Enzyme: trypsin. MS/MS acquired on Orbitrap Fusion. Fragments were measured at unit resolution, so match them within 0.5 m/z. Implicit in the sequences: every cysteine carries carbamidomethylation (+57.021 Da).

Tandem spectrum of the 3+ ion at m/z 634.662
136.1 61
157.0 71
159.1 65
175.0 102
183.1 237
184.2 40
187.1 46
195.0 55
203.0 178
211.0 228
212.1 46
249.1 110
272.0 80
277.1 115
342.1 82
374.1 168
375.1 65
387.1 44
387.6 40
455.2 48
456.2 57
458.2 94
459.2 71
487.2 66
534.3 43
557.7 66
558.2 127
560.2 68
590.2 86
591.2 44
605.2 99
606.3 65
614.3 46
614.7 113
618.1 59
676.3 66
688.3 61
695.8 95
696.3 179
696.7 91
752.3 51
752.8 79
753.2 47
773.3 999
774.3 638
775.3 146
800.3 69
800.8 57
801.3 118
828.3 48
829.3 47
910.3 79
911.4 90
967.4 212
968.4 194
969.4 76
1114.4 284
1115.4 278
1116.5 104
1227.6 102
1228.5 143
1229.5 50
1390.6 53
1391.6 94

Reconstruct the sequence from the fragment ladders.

The 3+ precursor ion, m/z 634.662, has neutral mass 1900.964 Da.

y ions, from the C-terminus, starting at water plus a proton (19.018):
y1 175.0: +156.0 = R
y2 272.0: +97.0 = P
y3 458.2: +186.2 = W
y4 605.2: +147.0 = F
y5 676.3: +71.1 = A
y6 773.3: +97.0 = P
y7 910.3: +137.0 = H
y8 967.4: +57.1 = G
y9 1114.4: +147.0 = F
y10 1227.6: +113.2 = L/I
y11 1390.6: +163.0 = Y
MH+ exceeds the last y ion by 511.4, corresponding to residues not identified by this step

That gives (511.4 Da)YLFGHPAFWPR; these steps do not settle the rest. Read L as L or I.

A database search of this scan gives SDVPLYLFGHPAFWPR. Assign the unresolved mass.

Gap 511.4 -> SDVPL (511.264)
Calculated mass 1900.962 Da; observed 1900.964 Da.

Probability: 99%
Marked peaks: Imm-Y 136.1 | y1-H2O 157.0 | Imm-W 159.1 | y1 175.0 | b2 203.0 | y2 272.0 | y6++ 387.1 | y3 458.2 | y9++ 558.2 | y4 605.2 | y10++ 614.7 | y5 676.3 | y11++ 696.3 | y12++ 752.8 | y6 773.3 | y6 isotope 774.3 | y13++ 801.3 | y7 910.3 | y8 967.4 | y9 1114.4 | y10 1227.6 | y11 1390.6